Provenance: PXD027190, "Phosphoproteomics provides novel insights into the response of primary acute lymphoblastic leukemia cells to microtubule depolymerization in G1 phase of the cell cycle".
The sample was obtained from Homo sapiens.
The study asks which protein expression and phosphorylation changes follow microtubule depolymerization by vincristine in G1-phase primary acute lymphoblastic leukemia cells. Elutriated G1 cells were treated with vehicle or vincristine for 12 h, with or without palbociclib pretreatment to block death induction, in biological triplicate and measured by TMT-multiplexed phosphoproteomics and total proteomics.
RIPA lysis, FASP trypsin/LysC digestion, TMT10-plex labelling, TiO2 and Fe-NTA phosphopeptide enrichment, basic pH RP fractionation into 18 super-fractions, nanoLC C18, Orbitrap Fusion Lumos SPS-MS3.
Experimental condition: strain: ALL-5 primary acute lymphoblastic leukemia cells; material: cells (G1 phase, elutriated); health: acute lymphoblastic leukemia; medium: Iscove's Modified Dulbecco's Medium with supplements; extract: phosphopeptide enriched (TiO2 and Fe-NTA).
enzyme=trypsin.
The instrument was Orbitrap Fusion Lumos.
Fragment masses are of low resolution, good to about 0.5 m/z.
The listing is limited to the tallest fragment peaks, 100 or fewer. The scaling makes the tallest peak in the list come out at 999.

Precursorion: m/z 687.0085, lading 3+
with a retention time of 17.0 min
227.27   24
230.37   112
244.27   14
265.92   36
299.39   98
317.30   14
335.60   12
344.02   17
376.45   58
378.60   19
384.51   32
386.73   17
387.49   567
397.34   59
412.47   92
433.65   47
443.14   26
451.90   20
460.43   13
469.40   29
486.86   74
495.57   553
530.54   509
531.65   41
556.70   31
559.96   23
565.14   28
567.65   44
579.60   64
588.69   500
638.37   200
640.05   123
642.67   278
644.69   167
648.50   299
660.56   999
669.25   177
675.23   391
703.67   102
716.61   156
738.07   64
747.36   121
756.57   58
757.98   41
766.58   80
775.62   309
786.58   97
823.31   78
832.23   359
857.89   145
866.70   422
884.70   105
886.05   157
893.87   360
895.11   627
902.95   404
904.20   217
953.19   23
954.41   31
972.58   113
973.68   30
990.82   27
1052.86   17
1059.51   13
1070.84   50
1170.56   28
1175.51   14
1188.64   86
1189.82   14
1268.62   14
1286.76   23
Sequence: (+229.16)-S(+79.97)LGSTEGESESRPGK(+229.16) (prob. 85%); else (+229.16)-SLGS(+79.97)TEGESESRPGK(+229.16) (prob. 10%)
Modified residues: a TMT 6/10/11-plex tag on the N-terminus, phosphorylation on S1 and a TMT 6/10/11-plex tag on K15
Molecular formula: C76[13C]8H142N21[15N]2O34P
Calculated monoisotopic mass: 2058.0036 Da
Explained intensity: 42%
From protein: Regulator of G-protein signaling 14 (RGS14, O43566)
Taxon: Homo sapiens
Precursor neutral mass: 2058.004 Da
Ions assigned (top candidate): 376.45 y1, 265.92 y3^2+, 387.49 y5^2+, 451.90 y6^2+, 495.57 y7^2+, 559.96 y8^2+, 588.69 y9^2+, 703.67 y11^2+, 747.36 y12^2+, 775.62 y13^2+, 832.23 y14^2+, 397.34 b1, 738.07 y12-H2O^2+, 766.58 y13-H2O^2+, 412.47 b2-H3PO4, 786.58 b6-H3PO4, 1059.51 b9-H3PO4, 1188.64 b10-H3PO4, 638.37 b11-H3PO4^2+, 716.61 b12-H3PO4^2+, 530.54 y3 or b9-H3PO4^2+, 884.70 y6-H2O or b6, 972.58 b8-H3PO4 or y7-NH3, 1189.82 b10-H3PO4 isotope